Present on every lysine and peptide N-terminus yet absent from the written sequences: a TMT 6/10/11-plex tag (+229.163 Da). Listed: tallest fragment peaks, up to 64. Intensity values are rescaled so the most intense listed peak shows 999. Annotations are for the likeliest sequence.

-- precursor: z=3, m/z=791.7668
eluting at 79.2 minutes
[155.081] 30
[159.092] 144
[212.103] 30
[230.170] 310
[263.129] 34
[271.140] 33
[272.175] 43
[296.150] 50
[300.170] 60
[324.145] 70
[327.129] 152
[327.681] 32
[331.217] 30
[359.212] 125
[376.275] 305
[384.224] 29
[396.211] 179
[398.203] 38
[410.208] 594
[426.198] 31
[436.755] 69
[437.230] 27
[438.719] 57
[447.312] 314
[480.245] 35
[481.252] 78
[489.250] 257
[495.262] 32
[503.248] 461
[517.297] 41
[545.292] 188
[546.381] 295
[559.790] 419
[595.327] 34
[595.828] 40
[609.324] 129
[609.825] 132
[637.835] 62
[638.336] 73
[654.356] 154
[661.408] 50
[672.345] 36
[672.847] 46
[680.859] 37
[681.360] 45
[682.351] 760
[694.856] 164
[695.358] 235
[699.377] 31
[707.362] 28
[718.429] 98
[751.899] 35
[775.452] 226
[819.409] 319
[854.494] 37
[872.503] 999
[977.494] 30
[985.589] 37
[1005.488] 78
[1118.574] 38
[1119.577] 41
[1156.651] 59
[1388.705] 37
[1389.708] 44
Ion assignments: 376.275 = y1 +K, 447.312 = y2 +A, 546.381 = y3 +V, 661.408 = y4 +D, 718.429 = y5 +G, 775.452 = y6 +G, 872.503 = y7 +P, 436.755 = y7(2+), 985.589 = y8 +I, 1156.651 = y10 +GN, 359.212 = b1 +E, 545.292 = b2 +W, 682.351 = b3 +H, 819.409 = b4 +H, 410.208 = b4(2+), 1005.488 = b5 +W, 503.248 = b5(2+), 1118.574 = b6 +L, 559.790 = b6(2+), 609.324 = b7(2+) +V, 637.835 = b8(2+) +G, 1388.705 = b9 +N, 694.856 = b9(2+), 854.494 = y7-18, 331.217 = a1, 517.297 = a2, 654.356 = a3, 977.494 = a5, 155.081 = internal PG, 212.103 = internal PGG, 271.140 = internal VGN, 272.175 = internal WL-28, 296.150 = internal WH-28, 300.170 = internal WL, 324.145 = internal WH, 327.129 = internal PGGD, 384.224 = internal LVGN, 426.198 = internal PGGDV, 437.230 = internal HWL, 159.092 = immonium W, 230.170 = whole tag, 609.825 = b7(2+) 13C, 638.336 = b8(2+) 13C, 695.358 = b9(2+) 13C, 1119.577 = b6 13C, 1389.708 = b9 13C
Match: EWHHWLVGNIPGGDVAK [0.99]
Mods: only the fixed ones
Elemental formula: C105[13C]8H167N27[15N]2O27
Bond coverage: 16 of 16
Taxon: Drosophila melanogaster

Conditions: The sample comes from Drosophila melanogaster. Experimental condition: run type: fraction series; strain: w1118; material: thorax (skeletal muscle), male; mixed conditions: age 1 week and 8 weeks; fraction: 6. Protease used: trypsin. Fragment spectra were generated by HCD and measured on Orbitrap Fusion.